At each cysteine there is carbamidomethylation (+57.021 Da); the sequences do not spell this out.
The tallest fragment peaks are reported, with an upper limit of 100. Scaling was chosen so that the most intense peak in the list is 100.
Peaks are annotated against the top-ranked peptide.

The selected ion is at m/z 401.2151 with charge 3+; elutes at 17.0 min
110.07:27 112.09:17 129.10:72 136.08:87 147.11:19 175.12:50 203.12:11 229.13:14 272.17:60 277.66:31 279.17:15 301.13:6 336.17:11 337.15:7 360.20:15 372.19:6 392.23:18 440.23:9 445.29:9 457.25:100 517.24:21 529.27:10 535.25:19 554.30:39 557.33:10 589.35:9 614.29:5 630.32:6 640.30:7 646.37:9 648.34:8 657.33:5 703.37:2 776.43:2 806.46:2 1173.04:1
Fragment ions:
175.12: y1 +R
360.20: y3 +GQ
457.25: y4 +P
229.13: y4(2+)
554.30: y5 +P
277.66: y5(2+)
372.19: b3 +ENK
535.25: b4 +Y
648.34: b5 +I
440.23: y4-NH3
517.24: b4-H2O
630.32: b5-H2O
112.09: imm. R-NH3
136.08: imm. Y
Top candidate: ENKYIPPGQR
Match confidence: 99%
Modified residues: none
Elemental formula: C53H84N16O16
Calculated mass: 1200.6251 Da
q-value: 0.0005
Protein match: Ataxin-2 (ATXN2, Q99700)
Species: Homo sapiens
Observed mass: 1200.623 Da
Residues the ladder does not order: E1-K3, G8-Q9

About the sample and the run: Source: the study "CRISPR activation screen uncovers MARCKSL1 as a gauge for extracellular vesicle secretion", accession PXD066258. Derived from Homo sapiens. Digestion protease: trypsin. Fragmentation method: HCD.